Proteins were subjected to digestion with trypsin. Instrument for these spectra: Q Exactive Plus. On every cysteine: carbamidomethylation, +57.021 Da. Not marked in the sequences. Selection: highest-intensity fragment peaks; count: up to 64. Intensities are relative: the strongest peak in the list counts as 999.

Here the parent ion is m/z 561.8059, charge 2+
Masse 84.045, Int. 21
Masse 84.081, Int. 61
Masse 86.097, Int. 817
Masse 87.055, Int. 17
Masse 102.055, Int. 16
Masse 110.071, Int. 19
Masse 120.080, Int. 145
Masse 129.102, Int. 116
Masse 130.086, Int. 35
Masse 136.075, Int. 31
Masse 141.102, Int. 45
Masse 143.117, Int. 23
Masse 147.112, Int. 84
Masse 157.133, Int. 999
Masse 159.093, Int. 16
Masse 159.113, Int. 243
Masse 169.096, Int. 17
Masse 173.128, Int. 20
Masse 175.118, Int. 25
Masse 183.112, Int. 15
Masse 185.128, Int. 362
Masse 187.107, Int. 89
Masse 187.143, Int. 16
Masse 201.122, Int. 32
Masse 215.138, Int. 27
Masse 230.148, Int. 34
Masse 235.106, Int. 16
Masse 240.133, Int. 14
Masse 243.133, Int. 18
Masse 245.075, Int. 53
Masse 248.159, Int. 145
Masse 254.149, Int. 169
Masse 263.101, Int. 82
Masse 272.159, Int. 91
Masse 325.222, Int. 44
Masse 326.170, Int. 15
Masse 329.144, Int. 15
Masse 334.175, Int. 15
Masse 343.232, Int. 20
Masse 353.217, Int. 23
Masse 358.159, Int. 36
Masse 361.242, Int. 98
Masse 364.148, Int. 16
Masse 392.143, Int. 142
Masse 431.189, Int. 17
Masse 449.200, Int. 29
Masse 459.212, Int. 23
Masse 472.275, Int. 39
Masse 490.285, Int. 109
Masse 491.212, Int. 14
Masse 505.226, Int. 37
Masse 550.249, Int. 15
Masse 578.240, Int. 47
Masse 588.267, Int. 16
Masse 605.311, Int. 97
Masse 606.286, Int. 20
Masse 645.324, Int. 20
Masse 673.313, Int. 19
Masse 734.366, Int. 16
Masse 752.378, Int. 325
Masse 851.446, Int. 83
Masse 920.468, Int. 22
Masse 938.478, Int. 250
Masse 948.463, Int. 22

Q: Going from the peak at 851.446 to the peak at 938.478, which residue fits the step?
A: Subtraction gives 87.032, which matches the residue mass of serine (S) (87.032).

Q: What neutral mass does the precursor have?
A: Mass (neutral) 1121.597 Da, computed as (m/z − 1.00728) × 2.

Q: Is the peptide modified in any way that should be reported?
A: No modifications to list.

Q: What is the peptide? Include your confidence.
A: ALSVFDELTK
Match confidence: secure
Alternative assignments: none in contention

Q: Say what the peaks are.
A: 147.112: y1+; 248.159: y2+; 361.242: y3+; 490.285: y4+; 605.311: y5+; 752.378: y6+; 851.446: y7+; 938.478: y8+; 185.128: b2+; 272.159: b3+; 129.102: y1-H2O+; 130.086: y1-NH3+; 230.148: y2-H2O+; 343.232: y3-H2O+; 472.275: y4-H2O+; 734.366: y6-H2O+; 920.468: y8-H2O+; 254.149: b3-H2O+; 353.217: b4-H2O+; 157.133: a2+; 159.113: internal SV-CO; 169.096: internal SV-H2O; 173.128: internal LS-CO; 183.112: internal LS-H2O; 187.107: internal SV; 187.143: internal LT-CO; 201.122: internal LS; 215.138: internal LT; 235.106: internal FD-CO; 243.133: internal EL; 245.075: internal DE; 263.101: internal FD; 334.175: internal SVF; 358.159: internal DEL; 392.143: internal FDE; 449.200: internal SVFD; 491.212: internal VFDE; 505.226: internal FDEL; 84.045: E-H2O immonium; 84.081: K-NH3 immonium; 86.097: L/I immonium; 102.055: E immonium; 120.080: F immonium

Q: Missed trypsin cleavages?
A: The peptide contains none.